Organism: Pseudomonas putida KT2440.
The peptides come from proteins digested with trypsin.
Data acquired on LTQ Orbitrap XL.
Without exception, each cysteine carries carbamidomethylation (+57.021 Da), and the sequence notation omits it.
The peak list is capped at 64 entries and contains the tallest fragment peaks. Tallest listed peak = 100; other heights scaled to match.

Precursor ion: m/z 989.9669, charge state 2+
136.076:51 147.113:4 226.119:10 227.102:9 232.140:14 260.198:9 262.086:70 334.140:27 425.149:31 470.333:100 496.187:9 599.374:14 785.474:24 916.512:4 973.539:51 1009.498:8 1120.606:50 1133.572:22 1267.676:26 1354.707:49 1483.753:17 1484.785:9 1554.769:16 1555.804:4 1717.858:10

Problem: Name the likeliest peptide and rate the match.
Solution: TCYAESFFGMSVEPLIK
Assignment confidence: 98%

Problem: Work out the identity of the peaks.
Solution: 136.076 -> imm(Y) | 147.113 -> y1 | 227.102 -> int EP | 260.198 -> y2 | 262.086 -> b2 | 425.149 -> b3 | 470.333 -> y4 | 496.187 -> b4 | 599.374 -> y5 | 785.474 -> y7 | 916.512 -> y8 | 973.539 -> y9 | 1120.606 -> y10 | 1267.676 -> y11 | 1354.707 -> y12 | 1483.753 -> y13 | 1554.769 -> y14 | 1717.858 -> y15

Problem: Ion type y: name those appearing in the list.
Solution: y1, y2, y4, y5, y7, y8, y9, y10, y11, y12, y13, y14 and y15.

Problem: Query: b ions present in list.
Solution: b2, b3 and b4.

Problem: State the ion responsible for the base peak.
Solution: Peak at m/z 470.333, assigned y4: the last 4 residues (PLIK), charge 1+.

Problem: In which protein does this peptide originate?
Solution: Glutathione S-transferase (Pput_0205, P82998), residues 106 to 122.